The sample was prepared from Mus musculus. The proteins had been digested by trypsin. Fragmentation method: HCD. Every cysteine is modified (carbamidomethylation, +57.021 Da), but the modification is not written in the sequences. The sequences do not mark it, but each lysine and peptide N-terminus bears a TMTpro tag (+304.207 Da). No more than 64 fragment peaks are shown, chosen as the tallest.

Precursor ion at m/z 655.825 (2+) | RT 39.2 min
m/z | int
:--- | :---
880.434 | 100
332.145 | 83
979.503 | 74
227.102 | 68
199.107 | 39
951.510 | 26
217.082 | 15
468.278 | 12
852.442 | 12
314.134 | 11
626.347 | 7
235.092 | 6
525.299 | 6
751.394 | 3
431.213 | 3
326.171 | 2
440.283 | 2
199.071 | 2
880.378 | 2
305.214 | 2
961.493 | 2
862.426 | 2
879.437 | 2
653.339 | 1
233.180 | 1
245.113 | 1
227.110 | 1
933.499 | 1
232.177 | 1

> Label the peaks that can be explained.
235.092: y2 +ES | 332.145: y3 +P | 431.213: y4 +V | 468.278: b1 +Y | 525.299: b2 +G | 751.394: b4 +EP | 880.434: b5 +E | 979.503: b6 +V | 217.082: y2-H2O | 314.134: y3-H2O | 862.426: b5-H2O | 961.493: b6-H2O | 440.283: a1 | 626.347: a3 | 852.442: a5 | 951.510: a6 | 199.107: internal-EP-CO | 227.102: internal-EP | 326.171: internal-PEV | 305.214: tag ion

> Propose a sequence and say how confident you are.
YGEPEVPES
Confidence: near certain
Runners-up: none

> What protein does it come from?
Ryanodine receptor 2 (Ryr2, E9Q401), residues 4468 to 4476.

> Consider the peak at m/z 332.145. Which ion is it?
The signal at m/z 332.145 is annotated y3: the last 3 residues (PES), charge 1+.

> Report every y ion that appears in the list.
y2, y3 and y4.

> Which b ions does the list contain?
b1, b2, b4, b5 and b6.